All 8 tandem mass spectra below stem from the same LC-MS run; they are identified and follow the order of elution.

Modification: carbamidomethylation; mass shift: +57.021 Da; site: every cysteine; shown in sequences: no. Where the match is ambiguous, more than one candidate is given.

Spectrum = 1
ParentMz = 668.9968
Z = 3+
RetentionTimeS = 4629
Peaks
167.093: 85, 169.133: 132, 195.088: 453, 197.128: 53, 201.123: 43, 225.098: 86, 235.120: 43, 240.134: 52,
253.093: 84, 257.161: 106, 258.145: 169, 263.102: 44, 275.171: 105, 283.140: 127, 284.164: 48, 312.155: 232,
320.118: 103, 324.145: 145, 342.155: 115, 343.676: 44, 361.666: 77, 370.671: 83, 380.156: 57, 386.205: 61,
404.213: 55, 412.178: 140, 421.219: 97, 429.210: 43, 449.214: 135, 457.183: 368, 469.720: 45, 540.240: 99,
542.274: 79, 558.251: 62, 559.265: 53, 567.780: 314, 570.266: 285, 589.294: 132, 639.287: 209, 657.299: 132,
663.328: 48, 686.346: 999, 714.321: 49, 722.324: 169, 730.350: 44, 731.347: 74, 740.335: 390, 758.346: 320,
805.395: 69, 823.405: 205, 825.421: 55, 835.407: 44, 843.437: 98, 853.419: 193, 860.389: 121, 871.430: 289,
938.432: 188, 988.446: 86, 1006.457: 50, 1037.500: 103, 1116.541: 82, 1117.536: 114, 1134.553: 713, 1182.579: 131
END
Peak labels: 275.17: y2 +QK, 404.21: y3 +E, 589.29: y5 +GQ, 686.35: y6 +P, 343.68: y6++, 823.41: y7 +H, 938.43: y8 +D, 469.72: y8++, 1037.50: y9 +V, 1134.55: y10 +P, 567.78: y10++, 195.09: b2 +HG, 342.16: b3 +F, 457.18: b4 +D, 570.27: b5 +L, 657.30: b6 +S, 758.35: b7 +T, 871.43: b8 +L, 1182.58: b11 +PVD, 257.16: y2-H2O, 258.15: y2-NH3, 386.21: y3-H2O, 805.40: y7-H2O, 1116.54: y10-H2O, 1117.54: y10-NH3, 559.27: y10-NH3++, 324.15: b3-H2O, 639.29: b6-H2O, 740.34: b7-H2O, 370.67: b7-H2O++, 853.42: b8-H2O, 167.09: a2, 542.27: a5, 730.35: a7, 843.44: a8, 169.13: int PV-CO, 197.13: int PV, 201.12: int LS, 225.10: int DH-CO, 235.12: int HP, 253.09: int DH, 263.10: int FD, 283.14: int PGQ, 312.16: int PVD, 449.21: int PVDH, 540.24: int PGQEQ
Interpretation: HGFDLSTLPVDHPGQEQK, 0.99
Molecular formula: C88H133N25O29 | Protein match: Branched-chain amino acid ABC transporter, periplasmic branched-chain amino acid binding protein, putative (SPO3291, Q5LNC1) | Position in protein: 190-207 | Observed mass: 2003.969 Da

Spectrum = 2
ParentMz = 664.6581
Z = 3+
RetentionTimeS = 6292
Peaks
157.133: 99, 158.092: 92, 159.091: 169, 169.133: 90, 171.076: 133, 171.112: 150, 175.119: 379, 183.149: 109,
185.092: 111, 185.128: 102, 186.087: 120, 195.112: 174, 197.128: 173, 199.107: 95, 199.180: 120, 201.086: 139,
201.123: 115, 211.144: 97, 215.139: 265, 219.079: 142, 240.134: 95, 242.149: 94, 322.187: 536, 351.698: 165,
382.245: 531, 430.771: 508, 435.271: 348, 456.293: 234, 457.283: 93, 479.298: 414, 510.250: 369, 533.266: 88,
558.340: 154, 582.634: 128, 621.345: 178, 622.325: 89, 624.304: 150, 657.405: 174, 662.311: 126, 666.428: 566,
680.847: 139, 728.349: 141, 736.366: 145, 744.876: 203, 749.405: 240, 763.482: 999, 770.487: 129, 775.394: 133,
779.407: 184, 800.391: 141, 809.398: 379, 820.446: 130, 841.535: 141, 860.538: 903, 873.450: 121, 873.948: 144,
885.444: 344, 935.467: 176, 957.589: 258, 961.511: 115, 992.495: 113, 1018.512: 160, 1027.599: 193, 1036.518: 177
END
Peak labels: 175.12: y1 +R, 351.70: y5++, 510.25: y8++ +AMD, 624.30: y10++ +LD, 680.85: y11++ +L, 744.88: y12++ +Q, 809.40: y13++ +E, 873.45: y14++ +K, 582.63: y14+++, 158.09: y1-NH3, 800.39: y6-NH3, 736.37: y12-NH3++, 219.08: a2, 873.95: y14++ isotope
Interpretation: DMKEQLLDAMDIERER, 0.99
Molecular formula: C81H138N24O30S2 | Protein match: Elongation factor 4 (lepA, Q5LUS0) | Position in protein: 38-53 | Observed mass: 1990.952 Da
Likely co-fragmented peptide: ALHLWQADTPPPPLPLAR [z=3] - 185.13: b2, 322.19: b3, 435.27: b4, 456.29: y4, 666.43: y6, 749.41: b6, 763.48: y7, 820.45: b7, 860.54: y8, 935.47: b8, 957.59: y9, 1036.52: b9

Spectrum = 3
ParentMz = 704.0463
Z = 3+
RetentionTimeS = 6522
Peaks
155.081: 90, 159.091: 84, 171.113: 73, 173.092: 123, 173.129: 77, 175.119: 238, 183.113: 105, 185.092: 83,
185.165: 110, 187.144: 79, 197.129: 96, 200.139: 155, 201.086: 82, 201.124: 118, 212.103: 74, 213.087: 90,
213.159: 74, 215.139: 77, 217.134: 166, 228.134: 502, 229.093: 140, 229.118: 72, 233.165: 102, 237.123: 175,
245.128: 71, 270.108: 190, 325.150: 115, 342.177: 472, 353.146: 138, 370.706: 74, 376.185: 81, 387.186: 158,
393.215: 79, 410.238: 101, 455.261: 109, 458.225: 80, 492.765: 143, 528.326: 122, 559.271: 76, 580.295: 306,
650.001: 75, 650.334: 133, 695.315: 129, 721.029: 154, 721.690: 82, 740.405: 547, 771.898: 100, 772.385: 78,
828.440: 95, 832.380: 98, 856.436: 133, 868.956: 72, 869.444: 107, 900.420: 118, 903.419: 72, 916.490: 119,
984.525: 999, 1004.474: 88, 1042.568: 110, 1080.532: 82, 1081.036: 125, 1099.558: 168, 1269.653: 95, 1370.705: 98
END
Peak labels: 528.33: y5, 740.41: y7 +PD, 370.71: y7++, 984.53: y9 +PF, 492.77: y9++, 1099.56: y10 +D, 1269.65: y12 +GL, 771.90: y15++ +TAT, 828.44: y16++ +L, 228.13: b2 +IN, 342.18: b3 +N, 455.26: b4 +L, 325.15: b3-NH3, 200.14: a2, 155.08: int TA-H2O, 171.11: int GL, 173.09: int TA, 185.09: int DP-CO, 187.14: int LT-CO, 197.13: int LT-H2O, 201.12: int LD-CO, 213.09: int DP, 215.14: int LT, 217.13: int PF-CO, 229.09: int NN, 229.12: int LD, 245.13: int PF, 387.19: int TGLD
Interpretation: INNLLTATGLDPFPDRPAGK, 0.90
Molecular formula: C94H152N26O29 | Protein match: ABC transporter, ATP binding/permease protein (SPO0110, Q5LWQ5) | Position in protein: 122-141 | Observed mass: 2109.117 Da

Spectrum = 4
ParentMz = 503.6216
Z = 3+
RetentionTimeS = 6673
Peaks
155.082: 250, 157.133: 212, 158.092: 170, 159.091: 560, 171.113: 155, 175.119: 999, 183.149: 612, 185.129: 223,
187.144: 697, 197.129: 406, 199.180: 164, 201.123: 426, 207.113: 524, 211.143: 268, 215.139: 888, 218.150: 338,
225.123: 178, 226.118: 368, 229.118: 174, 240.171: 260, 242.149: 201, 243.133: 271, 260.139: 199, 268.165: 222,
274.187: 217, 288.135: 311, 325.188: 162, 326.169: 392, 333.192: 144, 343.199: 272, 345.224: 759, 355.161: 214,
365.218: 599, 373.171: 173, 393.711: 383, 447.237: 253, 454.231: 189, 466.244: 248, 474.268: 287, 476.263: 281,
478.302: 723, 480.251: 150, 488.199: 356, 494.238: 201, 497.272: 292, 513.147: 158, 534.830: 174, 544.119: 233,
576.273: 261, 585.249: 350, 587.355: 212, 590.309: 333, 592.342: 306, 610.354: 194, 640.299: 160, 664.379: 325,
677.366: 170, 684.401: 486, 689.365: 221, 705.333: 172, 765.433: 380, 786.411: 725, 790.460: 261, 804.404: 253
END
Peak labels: 333.19: y2 +WK, 447.24: y3 +N, 576.27: y4 +E, 689.37: y5 +I, 786.41: y6 +P, 393.71: y6++, 242.15: b2 +QI, 343.20: b3 +T, 497.27: b5 +PG, 610.35: b6 +I, 225.12: b2-NH3, 325.19: b3-H2O, 326.17: b3-NH3, 480.25: b5-NH3, 592.34: b6-H2O, 268.17: int PGI, 454.23: int PIEN, 478.30: int PGILP, 159.09: immonium W
Interpretation: QITPGILPIENWK, 0.99
Molecular formula: C71H113N17O19 | Protein match: Methylenetetrahydrofolate reductase (metF, Q5LP36) | Position in protein: 212-224 | Observed mass: 1507.843 Da

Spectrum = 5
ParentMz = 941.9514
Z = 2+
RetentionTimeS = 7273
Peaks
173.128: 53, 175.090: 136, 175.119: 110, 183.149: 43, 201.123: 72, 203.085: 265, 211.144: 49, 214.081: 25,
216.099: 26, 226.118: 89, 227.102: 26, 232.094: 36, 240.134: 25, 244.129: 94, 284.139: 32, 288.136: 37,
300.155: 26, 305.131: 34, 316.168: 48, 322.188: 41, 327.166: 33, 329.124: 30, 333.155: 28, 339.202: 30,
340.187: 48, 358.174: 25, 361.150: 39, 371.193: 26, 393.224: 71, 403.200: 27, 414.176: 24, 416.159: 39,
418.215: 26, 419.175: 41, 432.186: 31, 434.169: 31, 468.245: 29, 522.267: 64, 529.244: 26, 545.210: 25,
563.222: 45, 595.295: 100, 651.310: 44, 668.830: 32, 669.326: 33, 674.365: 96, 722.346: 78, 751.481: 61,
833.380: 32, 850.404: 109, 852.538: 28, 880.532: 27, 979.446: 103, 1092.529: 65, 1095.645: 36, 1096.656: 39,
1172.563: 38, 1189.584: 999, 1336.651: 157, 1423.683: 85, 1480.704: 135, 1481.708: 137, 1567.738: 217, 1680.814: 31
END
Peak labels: 175.12: y1 +R, 322.19: y2 +F, 393.22: y3 +A, 522.27: y4 +E, 651.31: y5 +E, 722.35: y6 +A, 850.40: y7 +Q, 979.45: y8 +E, 1092.53: y9 +L, 1189.58: y10 +P, 595.30: y10++, 1336.65: y11 +F, 668.83: y11++, 1423.68: y12 +S, 1480.70: y13 +G, 1567.74: y14 +S, 1680.81: y15 +I, 203.09: b2 +AM, 316.17: b3 +I, 403.20: b4 +S, 833.38: y7-NH3, 1172.56: y10-NH3, 529.24: b6-H2O, 175.09: a2, 173.13: int IS-CO, 183.15: int PL-CO, 201.12: int IS, 211.14: int PL, 214.08: int SGS-H2O, 232.09: int SGS, 340.19: int PLE, 371.19: int LEQ, 468.25: int PLEQ, 669.33: y11++ isotope, 1481.71: y13 isotope
Interpretation: AMISGSFPLEQAEEAFR, 0.99
Molecular formula: C83H127N21O27S | Protein match: L-idonate 5-dehydrogenase (idnD, Q5LQR4) | Position in protein: 315-331 | Observed mass: 1881.888 Da

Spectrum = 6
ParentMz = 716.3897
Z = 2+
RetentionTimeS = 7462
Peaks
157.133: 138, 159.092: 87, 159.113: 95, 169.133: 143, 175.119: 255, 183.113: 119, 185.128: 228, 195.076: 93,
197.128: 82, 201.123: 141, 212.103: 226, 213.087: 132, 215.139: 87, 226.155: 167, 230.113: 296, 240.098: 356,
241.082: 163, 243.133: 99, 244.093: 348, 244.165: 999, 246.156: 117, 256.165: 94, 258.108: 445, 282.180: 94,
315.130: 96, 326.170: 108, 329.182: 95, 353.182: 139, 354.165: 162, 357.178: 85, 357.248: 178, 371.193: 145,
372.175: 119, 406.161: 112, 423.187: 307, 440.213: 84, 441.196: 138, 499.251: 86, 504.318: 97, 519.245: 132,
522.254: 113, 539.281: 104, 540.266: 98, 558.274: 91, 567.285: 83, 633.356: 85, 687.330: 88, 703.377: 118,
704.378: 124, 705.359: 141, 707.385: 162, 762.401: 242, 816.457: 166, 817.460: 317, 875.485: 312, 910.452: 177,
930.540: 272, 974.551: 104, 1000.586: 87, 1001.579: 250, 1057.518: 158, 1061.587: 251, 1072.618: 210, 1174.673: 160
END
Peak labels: 244.17: y2 +PK, 357.25: y3 +L, 504.32: y4 +F, 633.36: y5 +E, 762.40: y6 +E, 875.49: y7 +I, 974.55: y8 +V, 1061.59: y9 +S, 1174.67: y10 +I, 258.11: b2 +QE, 371.19: b3 +I, 226.16: y2-H2O, 240.10: b2-H2O, 241.08: b2-NH3, 353.18: b3-H2O, 354.17: b3-NH3, 440.21: b4-H2O, 441.20: b4-NH3, 539.28: b5-H2O, 540.27: b5-NH3, 910.45: b8-H2O, 1057.52: b9-H2O, 230.11: a2, 707.39: prec-H2O++, 183.11: int IS-H2O, 201.12: int IS, 215.14: int EI-CO, 243.13: int EI, 372.18: int IEE, 406.16: int EEF, 519.25: int IEEF
Interpretation: QEISVIEEFLPK, 0.99
Molecular formula: C66H106N14O21 | Protein match: GatB/YqeY domain protein (SPO1378, Q5LTN5) | Position in protein: 88-99 | Observed mass: 1430.765 Da

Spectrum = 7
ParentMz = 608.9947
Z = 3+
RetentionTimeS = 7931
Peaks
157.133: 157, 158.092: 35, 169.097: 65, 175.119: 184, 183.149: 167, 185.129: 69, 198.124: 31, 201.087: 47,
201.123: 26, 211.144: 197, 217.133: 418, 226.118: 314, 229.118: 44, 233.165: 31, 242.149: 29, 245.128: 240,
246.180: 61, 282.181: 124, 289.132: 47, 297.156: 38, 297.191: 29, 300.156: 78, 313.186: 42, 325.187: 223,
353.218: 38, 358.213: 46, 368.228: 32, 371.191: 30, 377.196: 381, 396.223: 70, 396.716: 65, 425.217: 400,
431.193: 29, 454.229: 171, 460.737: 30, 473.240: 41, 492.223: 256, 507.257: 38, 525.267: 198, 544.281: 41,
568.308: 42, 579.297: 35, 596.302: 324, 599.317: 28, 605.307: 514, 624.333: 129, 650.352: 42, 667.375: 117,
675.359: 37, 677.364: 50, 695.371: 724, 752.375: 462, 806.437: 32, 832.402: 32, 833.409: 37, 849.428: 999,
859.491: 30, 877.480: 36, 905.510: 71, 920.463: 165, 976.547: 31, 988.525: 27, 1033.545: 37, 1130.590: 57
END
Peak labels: 175.12: y1 +R, 377.20: y3 +AM, 492.22: y4 +D, 605.31: y5 +L, 752.38: y6 +F, 849.43: y7 +P, 425.22: y7++, 920.46: y8 +A, 460.74: y8++, 1033.55: y9 +L, 169.10: b2 +AP, 297.16: b3 +Q, 396.22: b4 +V, 525.27: b5 +E, 596.30: b6 +A, 695.37: b7 +V, 905.51: b9 +PL, 976.55: b10 +A, 158.09: y1-NH3, 289.13: y2-NH3, 832.40: y7-NH3, 507.26: b5-H2O, 677.36: b7-H2O, 368.23: a4, 568.31: a6, 667.38: a7, 157.13: int LA-CO, 183.15: int PL-CO, 185.13: int LA, 198.12: int PQ-CO, 201.09: int EA, 201.12: int VE-CO, 211.14: int PL, 217.13: int PF-CO, 226.12: int PQ, 229.12: int VE, 245.13: int PF, 282.18: int PLA, 300.16: int VEA, 325.19: int PQV, 358.21: int PFL, 431.19: int LDAM, 454.23: int PQVE, 473.24: int PFLD, 624.33: int PQVEAV
Interpretation: APQVEAVPLAPFLDAMR, 0.99
Molecular formula: C83H133N21O23S | Protein match: phosphoglycolate phosphatase (SPO2751, Q5LPU8) | Position in protein: 97-113 | Observed mass: 1823.962 Da

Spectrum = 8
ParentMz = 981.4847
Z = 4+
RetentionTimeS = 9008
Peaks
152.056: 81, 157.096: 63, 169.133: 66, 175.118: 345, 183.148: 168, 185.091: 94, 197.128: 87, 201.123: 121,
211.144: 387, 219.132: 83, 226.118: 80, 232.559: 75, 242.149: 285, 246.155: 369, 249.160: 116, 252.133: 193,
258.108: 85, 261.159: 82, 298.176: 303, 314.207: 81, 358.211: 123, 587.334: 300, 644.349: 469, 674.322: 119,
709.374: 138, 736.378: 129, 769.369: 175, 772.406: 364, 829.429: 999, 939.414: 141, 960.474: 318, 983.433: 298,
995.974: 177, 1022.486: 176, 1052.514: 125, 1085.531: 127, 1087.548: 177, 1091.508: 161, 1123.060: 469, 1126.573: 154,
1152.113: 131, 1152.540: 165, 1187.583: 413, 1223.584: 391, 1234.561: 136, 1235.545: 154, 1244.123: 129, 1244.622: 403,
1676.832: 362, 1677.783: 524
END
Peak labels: 175.12: y1 +R, 246.16: y2 +A, 587.33: y5 +PIM, 644.35: y6 +G, 772.41: y8 +GA, 829.43: y9 +G, 960.47: y10 +M, 1091.51: y11 +M, 1676.83: y16, 983.43: b8, 1234.56: b11-H2O, 1235.55: b11-NH3, 249.16: a2, 226.12: int AGP, 298.18: int PLS, 358.21: int PLF
Interpretation: YLGYWDANPATLIPLSPSESAPLFVEMMGGAGPIMAR, 0.90
Molecular formula: C179H272N42O51S3 | Protein match: Metallo-beta-lactamase family protein (SPO3036, Q5LP16) | Position in protein: 430-466 | Observed mass: 3921.910 Da

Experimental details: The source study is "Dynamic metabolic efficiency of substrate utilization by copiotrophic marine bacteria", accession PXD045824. The study covers Alteromonas macleodii and Ruegeria pomeroyi DSS-3. Sample conditions: strain: DSS-3; material: cells; medium: glucose + acetate. Digestion of the proteins employed trypsin. Analysis was carried out on Orbitrap Fusion.